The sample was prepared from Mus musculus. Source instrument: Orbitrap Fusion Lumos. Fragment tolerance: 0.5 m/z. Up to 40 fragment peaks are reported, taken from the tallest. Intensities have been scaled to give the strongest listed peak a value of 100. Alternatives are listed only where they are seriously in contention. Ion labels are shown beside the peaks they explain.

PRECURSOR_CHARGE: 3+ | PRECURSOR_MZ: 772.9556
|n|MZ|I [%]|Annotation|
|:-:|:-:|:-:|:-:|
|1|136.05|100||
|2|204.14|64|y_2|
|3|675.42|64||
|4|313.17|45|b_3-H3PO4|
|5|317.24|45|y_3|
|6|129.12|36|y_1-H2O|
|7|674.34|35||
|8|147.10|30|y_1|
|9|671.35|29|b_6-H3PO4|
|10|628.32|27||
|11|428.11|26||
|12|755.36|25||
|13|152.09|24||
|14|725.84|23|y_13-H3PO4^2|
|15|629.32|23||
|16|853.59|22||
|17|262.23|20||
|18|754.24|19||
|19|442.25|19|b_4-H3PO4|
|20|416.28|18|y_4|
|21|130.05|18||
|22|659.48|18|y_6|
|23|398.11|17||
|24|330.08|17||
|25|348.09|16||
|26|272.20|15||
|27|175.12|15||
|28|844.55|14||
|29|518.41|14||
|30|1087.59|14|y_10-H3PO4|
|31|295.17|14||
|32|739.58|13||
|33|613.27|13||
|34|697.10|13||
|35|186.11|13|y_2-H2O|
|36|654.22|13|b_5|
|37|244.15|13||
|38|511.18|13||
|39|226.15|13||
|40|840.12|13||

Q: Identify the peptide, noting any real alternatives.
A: S[Phospho]DKENDPEHDES[Phospho]DNEVLGK, firm, 99%

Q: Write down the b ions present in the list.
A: b5.

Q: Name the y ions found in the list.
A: y1, y2, y3, y4 and y6.

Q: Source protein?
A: Oxysterol-binding protein-related protein 8 (Osbpl8, B9EJ86), residues 331 to 349.